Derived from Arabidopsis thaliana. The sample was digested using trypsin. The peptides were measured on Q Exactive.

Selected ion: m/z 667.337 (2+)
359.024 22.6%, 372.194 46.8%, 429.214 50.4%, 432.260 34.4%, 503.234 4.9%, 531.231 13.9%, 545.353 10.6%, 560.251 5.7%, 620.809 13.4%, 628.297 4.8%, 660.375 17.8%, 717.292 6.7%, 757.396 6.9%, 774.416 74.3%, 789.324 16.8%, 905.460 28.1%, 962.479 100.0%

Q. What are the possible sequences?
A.
- [-17.0265]-QFLGMNDLWVK, confident, 99%

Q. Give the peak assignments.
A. 432.260 is y3, 545.353 is y4, 660.375 is y5, 774.416 is y6, 905.460 is y7, 962.479 is y8, 372.194 is b3, 429.214 is b4, 560.251 is b5, 789.324 is b7, 757.396 is y6-NH3

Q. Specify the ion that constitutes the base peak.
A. Ion: y8. m/z: 962.479. Corresponds to the last 8 residues (GMNDLWVK), charge 1+.